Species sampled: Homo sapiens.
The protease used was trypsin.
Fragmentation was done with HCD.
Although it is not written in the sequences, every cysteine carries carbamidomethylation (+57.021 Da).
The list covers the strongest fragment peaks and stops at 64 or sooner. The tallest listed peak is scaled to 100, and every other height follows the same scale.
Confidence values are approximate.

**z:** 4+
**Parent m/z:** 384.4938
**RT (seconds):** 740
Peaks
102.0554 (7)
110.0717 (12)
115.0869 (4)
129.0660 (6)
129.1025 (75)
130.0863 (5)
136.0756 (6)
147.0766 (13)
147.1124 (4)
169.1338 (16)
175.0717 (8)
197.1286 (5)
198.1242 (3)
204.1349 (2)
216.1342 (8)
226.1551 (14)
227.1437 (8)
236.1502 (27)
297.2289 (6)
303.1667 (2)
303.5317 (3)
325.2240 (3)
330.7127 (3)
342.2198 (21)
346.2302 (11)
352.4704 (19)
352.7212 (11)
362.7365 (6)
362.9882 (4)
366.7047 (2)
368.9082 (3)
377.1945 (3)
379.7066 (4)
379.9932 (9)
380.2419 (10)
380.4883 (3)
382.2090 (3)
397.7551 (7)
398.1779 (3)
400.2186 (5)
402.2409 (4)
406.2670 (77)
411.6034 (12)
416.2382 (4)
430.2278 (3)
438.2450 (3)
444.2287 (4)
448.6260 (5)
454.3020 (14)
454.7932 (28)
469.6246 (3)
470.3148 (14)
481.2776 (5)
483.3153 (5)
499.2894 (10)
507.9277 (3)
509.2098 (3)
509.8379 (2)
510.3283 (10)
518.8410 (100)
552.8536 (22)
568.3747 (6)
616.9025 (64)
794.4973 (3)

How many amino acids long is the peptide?
14 residues.

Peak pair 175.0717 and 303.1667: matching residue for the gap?
Here the gap is 128.0950, a match for lysine (K) with its residue mass of 128.0950.

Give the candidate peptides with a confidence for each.
SSKPVPKPRVGVRK
Assignment confidence: very high, 99%

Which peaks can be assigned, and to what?
147.1124,y1
406.2670,y7 2+
470.3148,y8 2+
518.8410,y9 2+
346.2302,y9 3+
568.3747,y10 2+
616.9025,y11 2+
411.6034,y11 3+
454.3020,y12 3+
483.3153,y13 3+
362.7365,y13 4+
175.0717,b2
303.1667,b3
400.2186,b4
499.2894,b5
129.1025,y1-H2O
130.0863,y1-NH3
794.4973,y7-NH3
397.7551,y7-NH3 2+
510.3283,y9-NH3 2+
382.2090,b4-H2O
481.2776,b5-H2O
402.2409,b8-H2O 2+
147.0766,a2
379.9932,parent-H2O 4+
380.2419,parent-NH3 4+
169.1338,internal PV-CO
197.1286,internal PV
198.1242,internal SK-H2O
216.1342,internal SK
226.1551,internal KP
325.2240,internal KPV
362.9882,y13 4+ 13C